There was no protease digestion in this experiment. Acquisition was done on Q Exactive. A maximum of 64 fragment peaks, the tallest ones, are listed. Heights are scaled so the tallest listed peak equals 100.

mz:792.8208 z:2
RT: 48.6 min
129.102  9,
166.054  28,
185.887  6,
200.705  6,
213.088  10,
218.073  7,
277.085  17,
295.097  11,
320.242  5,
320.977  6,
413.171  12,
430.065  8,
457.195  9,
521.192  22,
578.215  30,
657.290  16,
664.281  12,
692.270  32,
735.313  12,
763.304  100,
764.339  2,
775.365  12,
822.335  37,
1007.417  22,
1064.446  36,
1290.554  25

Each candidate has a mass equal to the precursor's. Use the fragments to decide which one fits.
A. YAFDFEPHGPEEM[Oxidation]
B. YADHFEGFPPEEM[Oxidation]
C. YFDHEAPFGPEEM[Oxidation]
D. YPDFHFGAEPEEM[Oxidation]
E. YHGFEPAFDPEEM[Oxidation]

Answer: C
b and y ions that find a matching peak: 7 for A, 7 for B, 10 for C, 5 for D and 5 for E.

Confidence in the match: near certain
Peak assignments:
166.05: y1
277.09: y2-H2O
295.10: y2
413.17: int GPEE
457.20: y4-CH4SO
521.19: y4
578.22: y5
657.29: int PFGPEE
692.27: b5
735.31: a6
763.30: b6
822.34: y7
1007.42: b8
1064.45: b9
1290.55: b11